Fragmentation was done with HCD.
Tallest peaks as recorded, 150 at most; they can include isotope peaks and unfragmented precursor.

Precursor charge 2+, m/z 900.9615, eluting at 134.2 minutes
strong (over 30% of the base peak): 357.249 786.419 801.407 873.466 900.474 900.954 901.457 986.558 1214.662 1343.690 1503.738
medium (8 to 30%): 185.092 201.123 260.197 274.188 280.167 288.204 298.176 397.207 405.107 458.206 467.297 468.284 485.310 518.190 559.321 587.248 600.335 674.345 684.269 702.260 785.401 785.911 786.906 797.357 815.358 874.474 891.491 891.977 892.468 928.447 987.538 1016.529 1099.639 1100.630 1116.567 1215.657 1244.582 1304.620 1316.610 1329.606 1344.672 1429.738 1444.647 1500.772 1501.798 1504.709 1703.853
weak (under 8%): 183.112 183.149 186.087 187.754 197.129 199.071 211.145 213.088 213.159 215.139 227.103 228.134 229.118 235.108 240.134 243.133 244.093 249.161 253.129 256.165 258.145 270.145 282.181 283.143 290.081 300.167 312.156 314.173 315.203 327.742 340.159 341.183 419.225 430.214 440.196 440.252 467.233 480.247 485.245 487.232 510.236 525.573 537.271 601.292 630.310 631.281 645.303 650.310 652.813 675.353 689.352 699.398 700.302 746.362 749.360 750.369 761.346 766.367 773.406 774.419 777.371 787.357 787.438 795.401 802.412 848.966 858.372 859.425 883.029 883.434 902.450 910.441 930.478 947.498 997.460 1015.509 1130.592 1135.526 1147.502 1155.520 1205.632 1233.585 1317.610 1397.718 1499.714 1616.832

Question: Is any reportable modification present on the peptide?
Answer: Modified: yes (carbamidomethylation on C4).

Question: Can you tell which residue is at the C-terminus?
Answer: That is lysine (K).

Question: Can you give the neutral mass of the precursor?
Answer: The expression (m/z − 1.00728) × 2 evaluates to 1799.908 Da.

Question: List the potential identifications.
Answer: PSLC(cam)EDLLSSVDQPLK 0.99

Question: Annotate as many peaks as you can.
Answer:
ion	m/z
y2	260.197
y3	357.249
y4	485.310
y5	600.335
y6	699.398
y8	873.466
y9	986.558
y10	1099.639
y11	1214.662
y12	1343.690
y13	1503.738
y14	1616.832
y15	1703.853
b2	185.092
b3	298.176
b4	458.206
b5	587.248
b7	815.358
b8	928.447
b12	1316.610
b13	1444.647
y4-H2O	467.297
y4-NH3	468.284
b3-H2O	280.167
b4-H2O	440.196
b6-H2O	684.269
b7-H2O	797.357
b8-H2O	910.441
b9-H2O	997.460
a4	430.214
precursor++	900.954
int(SL-H2O)	183.112
int(PL-CO)	183.149
int(SL)	201.123
int(PL)	211.145
int(DL)	229.118
int(DQ)	244.093
int(C(cam)E)	290.081
int(C(cam)ED)	405.107
int(LC(cam)ED)	518.190
y8 M+1	874.474
precursor++ M+1	901.457
y11 M+1	1215.657
b12 M+1	1317.610

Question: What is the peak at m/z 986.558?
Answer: m/z 986.558 is due to y9, that is, the last 9 residues (LSSVDQPLK), charge 1+.

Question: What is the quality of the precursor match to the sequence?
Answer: m/z calculated: 900.9560. Resulting error: +6.1 ppm.

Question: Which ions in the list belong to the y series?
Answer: y2, y3, y4, y5, y6, y8, y9, y10, y11, y12, y13, y14 and y15.